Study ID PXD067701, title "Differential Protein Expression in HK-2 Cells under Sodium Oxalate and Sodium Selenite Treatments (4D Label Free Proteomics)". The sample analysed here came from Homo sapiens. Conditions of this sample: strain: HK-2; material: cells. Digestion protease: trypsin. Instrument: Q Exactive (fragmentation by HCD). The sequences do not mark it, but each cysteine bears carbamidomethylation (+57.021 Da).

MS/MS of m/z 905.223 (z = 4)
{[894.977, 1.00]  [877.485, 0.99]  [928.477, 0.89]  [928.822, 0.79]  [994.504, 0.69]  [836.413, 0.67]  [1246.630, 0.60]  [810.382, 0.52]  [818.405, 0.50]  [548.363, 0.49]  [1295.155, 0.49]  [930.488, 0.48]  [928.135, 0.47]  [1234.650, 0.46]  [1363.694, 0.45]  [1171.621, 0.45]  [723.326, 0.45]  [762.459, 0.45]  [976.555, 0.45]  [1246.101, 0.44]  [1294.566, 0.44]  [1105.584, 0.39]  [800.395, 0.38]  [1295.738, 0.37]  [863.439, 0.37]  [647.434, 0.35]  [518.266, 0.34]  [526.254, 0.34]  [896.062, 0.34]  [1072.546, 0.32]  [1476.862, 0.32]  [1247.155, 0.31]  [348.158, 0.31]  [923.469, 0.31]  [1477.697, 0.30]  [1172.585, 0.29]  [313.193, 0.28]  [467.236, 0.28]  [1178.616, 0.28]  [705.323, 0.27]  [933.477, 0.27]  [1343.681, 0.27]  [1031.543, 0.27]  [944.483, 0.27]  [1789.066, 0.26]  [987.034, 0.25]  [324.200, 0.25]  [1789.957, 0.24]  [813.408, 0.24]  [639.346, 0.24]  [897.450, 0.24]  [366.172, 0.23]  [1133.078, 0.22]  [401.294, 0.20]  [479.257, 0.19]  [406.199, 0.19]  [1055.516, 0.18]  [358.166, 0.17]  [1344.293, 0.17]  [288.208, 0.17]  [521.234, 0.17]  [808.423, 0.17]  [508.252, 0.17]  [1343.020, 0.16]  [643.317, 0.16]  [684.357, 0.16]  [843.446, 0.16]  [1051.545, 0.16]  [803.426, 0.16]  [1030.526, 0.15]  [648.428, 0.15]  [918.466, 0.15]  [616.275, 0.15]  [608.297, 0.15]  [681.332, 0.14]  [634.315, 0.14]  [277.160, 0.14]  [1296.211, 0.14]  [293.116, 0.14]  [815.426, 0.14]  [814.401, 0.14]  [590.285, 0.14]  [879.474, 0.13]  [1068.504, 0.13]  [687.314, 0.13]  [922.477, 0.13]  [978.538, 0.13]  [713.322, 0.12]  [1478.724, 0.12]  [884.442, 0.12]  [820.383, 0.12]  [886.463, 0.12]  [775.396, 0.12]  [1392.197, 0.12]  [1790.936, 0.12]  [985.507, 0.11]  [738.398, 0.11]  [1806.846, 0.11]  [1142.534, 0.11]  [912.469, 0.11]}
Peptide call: TTYLEDLPPPPEYELAPSKLEEEVDDVFLIR (confident)
Modifications: none | Elemental formula: C166H253N35O55 | Bonds covered: 22 of 30 | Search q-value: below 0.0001 | Source protein: G-rich sequence factor 1 (GRSF1, Q12849) | Position in protein: 123-153 | Protein's organism: Homo sapiens | Order not fixed by the main ion series: T1-Y3, P10-E12, P17-L20, I30-R31
Annotation:
288.208: y2
401.294: y3
548.363: y4
647.434: y5
762.459: y6
877.485: y7
976.555: y8
1105.584: y9
1234.650: y10
1363.694: y11
894.977: y15(2+)
930.488: y16(2+)
987.034: y17(2+)
1051.545: y18(2+)
1133.078: y19(2+)
863.439: y22(3+)
928.135: y24(3+)
366.172: b3
479.257: b4
608.297: b5
723.326: b6
836.413: b7
933.477: b8
1030.526: b9
886.463: y15-NH3(2+)
978.538: y17-NH3(2+)
348.158: b3-H2O
590.285: b5-H2O
705.323: b6-H2O
818.405: b7-H2O
1477.697: b26-NH3(2+)
358.166: LED internal
406.199: YLE internal
518.266: PPPPE internal
681.332: PPPPEY internal
713.322: PPPEYE internal
928.477: y24(3+)+i